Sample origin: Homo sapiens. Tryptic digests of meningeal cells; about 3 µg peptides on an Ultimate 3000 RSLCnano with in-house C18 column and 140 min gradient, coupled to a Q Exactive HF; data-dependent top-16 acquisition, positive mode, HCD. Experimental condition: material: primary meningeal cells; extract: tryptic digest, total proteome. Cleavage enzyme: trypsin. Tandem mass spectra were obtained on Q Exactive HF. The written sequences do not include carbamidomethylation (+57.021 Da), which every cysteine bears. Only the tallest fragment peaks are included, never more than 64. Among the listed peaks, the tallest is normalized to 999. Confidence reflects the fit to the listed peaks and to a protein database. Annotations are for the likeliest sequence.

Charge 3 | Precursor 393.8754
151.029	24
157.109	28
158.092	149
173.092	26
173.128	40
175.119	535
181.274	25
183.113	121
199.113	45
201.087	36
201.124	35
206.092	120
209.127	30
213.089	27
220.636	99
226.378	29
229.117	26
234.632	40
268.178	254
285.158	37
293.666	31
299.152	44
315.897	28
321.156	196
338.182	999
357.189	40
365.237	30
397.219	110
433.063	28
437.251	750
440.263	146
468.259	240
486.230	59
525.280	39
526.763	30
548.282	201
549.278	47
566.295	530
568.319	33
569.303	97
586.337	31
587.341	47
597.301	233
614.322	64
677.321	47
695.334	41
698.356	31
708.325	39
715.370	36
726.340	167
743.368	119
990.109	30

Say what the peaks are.
y2+ 338.18 | y3+ 437.25 | y1+ 175.12 | y4+ 566.30 | b2-NH3+ 268.18 | b4-NH3+ 468.26 | b5-NH3+ 597.30 | y4-H2O+ 548.28 | y2-NH3+ 321.16 | b6-NH3+ 726.34 | y1-NH3+ 158.09 | b6+ 743.37 | b3-NH3+ 397.22 | b5+ 614.32 | internal REAE 486.23 | y5-H2O+ 677.32 | b3-NH3++ 199.11 | b5-NH3++ 299.15 | y5+ 695.33 | internal REA 357.19 | b4-NH3++ 234.63 | a6+ 715.37 | internal EA 201.09 | internal EV-CO 201.12 | y1-H2O+ 157.11 | internal EA-CO 173.09 | internal EV 229.12

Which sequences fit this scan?
KREAEEVYR 99%

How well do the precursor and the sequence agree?
Against the calculated m/z of 393.8754, the error is 0.0 ppm.

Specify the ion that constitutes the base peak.
Peak m/z 338.182 -> y2+: the last 2 residues (YR), charge 1+.

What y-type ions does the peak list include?
y1, y2, y3, y4 and y5.